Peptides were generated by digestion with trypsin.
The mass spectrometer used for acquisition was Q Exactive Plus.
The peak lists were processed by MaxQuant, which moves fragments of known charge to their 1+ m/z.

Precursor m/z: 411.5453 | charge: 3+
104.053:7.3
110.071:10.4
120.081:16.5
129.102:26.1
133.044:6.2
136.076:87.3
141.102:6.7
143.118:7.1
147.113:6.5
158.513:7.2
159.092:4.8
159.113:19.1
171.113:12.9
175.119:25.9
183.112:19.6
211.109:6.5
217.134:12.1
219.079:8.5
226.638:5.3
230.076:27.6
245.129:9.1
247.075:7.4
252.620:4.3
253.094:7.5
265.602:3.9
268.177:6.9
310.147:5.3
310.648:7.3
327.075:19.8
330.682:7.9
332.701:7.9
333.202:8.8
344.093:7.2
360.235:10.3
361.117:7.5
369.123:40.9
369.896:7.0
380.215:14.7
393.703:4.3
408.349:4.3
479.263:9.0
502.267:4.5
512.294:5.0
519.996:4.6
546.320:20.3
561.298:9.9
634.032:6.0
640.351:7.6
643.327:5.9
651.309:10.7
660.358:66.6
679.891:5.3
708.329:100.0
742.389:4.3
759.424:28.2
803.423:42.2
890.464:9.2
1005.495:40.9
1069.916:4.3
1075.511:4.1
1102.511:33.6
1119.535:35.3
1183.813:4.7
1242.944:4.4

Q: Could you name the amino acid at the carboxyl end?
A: Residue: lysine (K).

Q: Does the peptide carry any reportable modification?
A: No modifications to list.

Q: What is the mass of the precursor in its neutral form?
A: Take the m/z, subtract 1.00728, multiply what remains by 3, and you get 1231.614 Da.

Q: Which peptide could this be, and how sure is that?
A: LNDMVNWGRK
Match confidence: 99%
Competing matches: n/a

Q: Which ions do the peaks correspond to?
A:
* 147.113 = y1
* 360.235 = y3
* 546.320 = y4
* 660.358 = y5
* 330.682 = y5^2
* 759.424 = y6
* 380.215 = y6^2
* 890.464 = y7
* 1005.495 = y8
* 1119.535 = y9
* 129.102 = y1-H2O
* 643.327 = y5-NH3
* 1102.511 = y9-NH3
* 211.109 = b2-NH3
* 361.117 = int NDM
* 104.053 = imm(M)
* 159.092 = imm(W)

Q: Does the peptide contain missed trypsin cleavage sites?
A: n = 1; after R9.

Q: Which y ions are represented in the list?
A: y1, y3, y4, y5, y6, y7, y8 and y9.